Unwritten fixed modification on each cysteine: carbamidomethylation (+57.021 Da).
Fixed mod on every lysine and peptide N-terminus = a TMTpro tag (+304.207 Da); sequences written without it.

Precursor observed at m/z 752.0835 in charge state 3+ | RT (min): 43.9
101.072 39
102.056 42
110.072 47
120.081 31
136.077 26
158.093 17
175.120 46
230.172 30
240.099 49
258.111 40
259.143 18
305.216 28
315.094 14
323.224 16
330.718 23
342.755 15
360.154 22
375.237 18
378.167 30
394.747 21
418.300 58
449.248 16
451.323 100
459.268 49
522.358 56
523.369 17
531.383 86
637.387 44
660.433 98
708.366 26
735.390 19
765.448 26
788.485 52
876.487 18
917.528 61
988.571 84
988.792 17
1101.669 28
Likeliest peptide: LLEQEALMEQQDAK
Reliability: secure
Modifications: only the fixed ones
Formula: C85[13C]14H166N20[15N]4O32S
Theoretical neutral mass: 2253.2172 Da
Bond coverage: 11 of 13
From protein: Formin-like protein 2 (Fmnl2, A2APV2)
Location: 1001-1014
Taxon: Mus musculus
Precursor neutral mass: 2253.229 Da
Residues whose order the peaks leave open: M8-Q10
Identified fragments: [(451.32, "y1+"), (660.43, "b3+"), (531.38, "b2+"), (988.57, "b6+"), (917.53, "b5+"), (418.30, "b1+"), (522.36, "y2+"), (788.49, "b4+"), (240.10, "internal EQ-H2O"), (637.39, "y3+"), (102.06, "imm(E)"), (258.11, "internal EQ"), (101.07, "imm(Q)"), (305.22, "tag ion"), (1101.67, "b7+"), (765.45, "y4+"), (876.49, "y5-NH3+")]

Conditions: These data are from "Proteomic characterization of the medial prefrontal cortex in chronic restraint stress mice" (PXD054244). Sample species: Mus musculus. Sample details: material: medial prefrontal cortex. Digestion: trypsin. Mass spectrometer used: Orbitrap Fusion Lumos.